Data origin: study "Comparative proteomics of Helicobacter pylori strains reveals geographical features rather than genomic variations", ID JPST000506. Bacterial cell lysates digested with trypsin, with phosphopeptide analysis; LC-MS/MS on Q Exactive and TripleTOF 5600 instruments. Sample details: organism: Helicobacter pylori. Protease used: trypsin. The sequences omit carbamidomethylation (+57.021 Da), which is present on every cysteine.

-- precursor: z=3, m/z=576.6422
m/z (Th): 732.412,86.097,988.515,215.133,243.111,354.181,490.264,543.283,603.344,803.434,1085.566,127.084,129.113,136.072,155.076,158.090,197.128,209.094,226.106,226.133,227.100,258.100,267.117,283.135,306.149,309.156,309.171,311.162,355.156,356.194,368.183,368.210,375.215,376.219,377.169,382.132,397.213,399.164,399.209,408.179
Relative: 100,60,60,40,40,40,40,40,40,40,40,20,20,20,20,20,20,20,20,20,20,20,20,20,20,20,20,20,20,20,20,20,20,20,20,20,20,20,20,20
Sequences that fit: {"NAGLSSIPGAGAEILSDR": "90%"}
Modified residues: none
Chemical formula: C72H122N22O27
Labelled peaks: 86.097 (imm. L/I) | 988.515 (y10) | 243.111 (b3) | 354.181 (int. PGAGA) | 490.264 (y4) | 543.283 (y11^2) | 603.344 (y5) | 803.434 (y7) | 1085.566 (y11) | 129.113 (imm. R) | 158.090 (a2) | 356.194 (b4)